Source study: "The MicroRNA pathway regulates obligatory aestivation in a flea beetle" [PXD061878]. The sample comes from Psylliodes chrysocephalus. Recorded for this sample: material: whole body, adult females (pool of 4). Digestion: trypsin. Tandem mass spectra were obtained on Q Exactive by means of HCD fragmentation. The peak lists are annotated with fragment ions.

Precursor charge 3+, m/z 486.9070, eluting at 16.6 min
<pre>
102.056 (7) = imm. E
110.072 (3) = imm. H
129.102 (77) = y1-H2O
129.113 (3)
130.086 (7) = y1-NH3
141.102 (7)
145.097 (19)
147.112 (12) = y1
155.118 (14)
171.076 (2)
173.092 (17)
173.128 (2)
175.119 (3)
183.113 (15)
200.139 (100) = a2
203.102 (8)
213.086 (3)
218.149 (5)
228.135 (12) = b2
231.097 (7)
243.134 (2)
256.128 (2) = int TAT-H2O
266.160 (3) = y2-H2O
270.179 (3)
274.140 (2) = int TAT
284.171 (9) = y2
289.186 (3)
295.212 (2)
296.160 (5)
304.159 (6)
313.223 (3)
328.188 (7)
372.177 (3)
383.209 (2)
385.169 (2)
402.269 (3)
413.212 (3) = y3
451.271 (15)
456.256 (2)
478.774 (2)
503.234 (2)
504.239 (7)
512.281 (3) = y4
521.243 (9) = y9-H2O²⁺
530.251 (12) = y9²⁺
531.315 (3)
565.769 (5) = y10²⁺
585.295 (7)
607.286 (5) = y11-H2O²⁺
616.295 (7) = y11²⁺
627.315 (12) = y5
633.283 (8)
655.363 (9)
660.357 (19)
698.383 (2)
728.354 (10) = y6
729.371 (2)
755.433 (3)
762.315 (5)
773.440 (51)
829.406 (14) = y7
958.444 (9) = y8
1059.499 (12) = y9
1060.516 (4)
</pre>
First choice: NITATETTDVEHK (firm, 99%)
Mods: none; Chemical formula: C60H99N17O25; Monoisotopic mass: 1457.6998 Da; Precursor mass error: -0.4 ppm; Bonds covered: 11 of 12; From protein: Titin (PSYICH_LOCUS13344, A0A9P0D1M7); Location: 4384-4396; Stretches of unproven order: N1-I2
Probable co-eluting peptide: AKLEEIAAK (2+), giving 218.15 y2, 289.19 y3, 313.22 b3, 402.27 y4, 531.32 y5, 660.36 y6, 755.43 b7, 773.44 y7